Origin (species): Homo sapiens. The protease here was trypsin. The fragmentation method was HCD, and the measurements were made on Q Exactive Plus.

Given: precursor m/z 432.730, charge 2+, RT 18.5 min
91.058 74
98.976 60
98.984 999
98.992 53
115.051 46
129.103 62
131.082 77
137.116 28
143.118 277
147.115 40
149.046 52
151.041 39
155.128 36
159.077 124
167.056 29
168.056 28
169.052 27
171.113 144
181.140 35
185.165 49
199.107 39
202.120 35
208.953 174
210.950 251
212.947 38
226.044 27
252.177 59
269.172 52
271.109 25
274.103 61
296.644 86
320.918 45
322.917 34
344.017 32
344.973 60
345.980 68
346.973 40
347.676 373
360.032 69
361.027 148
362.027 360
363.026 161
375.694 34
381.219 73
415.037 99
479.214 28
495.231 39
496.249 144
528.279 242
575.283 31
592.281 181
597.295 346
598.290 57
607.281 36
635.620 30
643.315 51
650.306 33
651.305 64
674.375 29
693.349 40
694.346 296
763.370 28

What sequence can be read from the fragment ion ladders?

A neutral mass of 863.445 Da follows from the precursor at m/z 432.730 with charge 2+.

From a start of water plus a proton (19.018), the y ions read from the C-terminal end:
y1 181.140: +162.122 = R(+6.02)
y2 252.177: +71.037 = A
y3 381.219: +129.042 = E
y4 496.249: +115.030 = D
y5 597.295: +101.046 = T
y6 694.346: +97.051 = P
From the final y ion to the full peptide (MH+): 170.11 = a gap (could be A + V, or G + L/I, in either order)

Sequence with mass gaps: <gap 170.11>PTDEAR(+6).

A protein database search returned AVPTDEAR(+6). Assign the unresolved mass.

170.11: AV, 170.106 by calculation
Peptide mass: 863.444 Da (calculated).

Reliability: 99%
Annotation: 181.140 = y1, 252.177 = y2, 381.219 = y3, 496.249 = y4, 597.295 = y5, 694.346 = y6, 347.676 = y6++, 171.113 = b2, 479.214 = y4-NH3, 143.118 = a2